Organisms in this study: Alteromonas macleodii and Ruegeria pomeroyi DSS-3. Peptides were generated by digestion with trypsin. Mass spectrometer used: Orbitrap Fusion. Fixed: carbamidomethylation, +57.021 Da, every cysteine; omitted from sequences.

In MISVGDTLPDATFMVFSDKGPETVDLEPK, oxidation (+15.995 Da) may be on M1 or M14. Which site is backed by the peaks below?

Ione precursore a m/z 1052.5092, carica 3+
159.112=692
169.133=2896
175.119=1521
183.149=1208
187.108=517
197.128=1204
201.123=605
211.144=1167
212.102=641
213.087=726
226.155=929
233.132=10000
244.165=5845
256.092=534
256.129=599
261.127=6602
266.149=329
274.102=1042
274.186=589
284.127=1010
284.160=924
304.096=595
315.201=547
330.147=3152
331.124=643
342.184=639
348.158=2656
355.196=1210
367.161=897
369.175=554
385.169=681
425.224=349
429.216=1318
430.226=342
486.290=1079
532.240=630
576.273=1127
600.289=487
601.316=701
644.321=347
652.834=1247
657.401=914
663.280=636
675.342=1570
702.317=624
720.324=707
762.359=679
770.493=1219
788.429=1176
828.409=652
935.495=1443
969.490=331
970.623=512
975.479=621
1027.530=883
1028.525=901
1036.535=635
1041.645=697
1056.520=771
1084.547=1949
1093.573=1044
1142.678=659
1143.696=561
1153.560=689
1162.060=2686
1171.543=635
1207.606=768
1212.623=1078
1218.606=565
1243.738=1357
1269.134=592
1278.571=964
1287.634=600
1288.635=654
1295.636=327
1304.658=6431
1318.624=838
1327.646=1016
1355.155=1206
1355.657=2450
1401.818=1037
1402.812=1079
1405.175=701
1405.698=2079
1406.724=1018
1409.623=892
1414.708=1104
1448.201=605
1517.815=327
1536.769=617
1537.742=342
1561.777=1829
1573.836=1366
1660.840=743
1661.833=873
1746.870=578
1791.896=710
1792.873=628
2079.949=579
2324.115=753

The modification is located at M1, i.e. M(ox)ISVGDTLPDATFMVFSDKGPETVDLEPK. Compatible with b2+ at 261.127, b3+ at 348.158 and y21++ at 1162.060: M1. Not compatible: M14.

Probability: 99%
Annotation: {"y2+": 244.165, "y3++": 187.108, "y4+": 486.290, "y5+": 601.316, "y9+": 1027.530, "y10+": 1084.547, "y13+": 1414.708, "y14+": 1561.777, "y15+": 1660.840, "y16+": 1791.896, "y21++": 1162.060, "y22++": 1218.606, "y23++": 1269.134, "y25++": 1355.155, "y27++": 1448.201, "b2+": 261.127, "b3+": 348.158, "b7+": 720.324, "y2-H2O+": 226.155, "y3-H2O+": 355.196, "y6-NH3++": 342.184, "y21-NH3++": 1153.560, "b2-CH4SO+": 197.128, "b3-CH4SO+": 284.160, "b3-H2O+": 330.147, "b4-H2O+": 429.216, "b7-H2O+": 702.317, "a2+": 233.132, "LP-CO internal": 183.149, "IS internal": 201.123, "LP internal": 211.144, "PD internal": 213.087, "GDT-H2O internal": 256.092, "GDT internal": 274.102, "PDAT internal": 385.169, "PDATF internal": 532.240, "PDATFM internal": 663.280, "y9+ isotope": 1028.525, "y25++ isotope": 1355.657, "y15+ isotope": 1661.833}
Likely co-fragmented peptide: DIKEQDVFMGDMPLMTPNGTFIVNGTER/3 at m/z 1052.50, with y1+ 175.119, y5+ 576.273, y6+ 675.342, y7+ 788.429, b7+ 828.409, y8+ 935.495, b8+ 975.479, y9+ 1036.535, y11+ 1207.606, b11+ 1278.571, y12+ 1304.658, y13+ 1405.698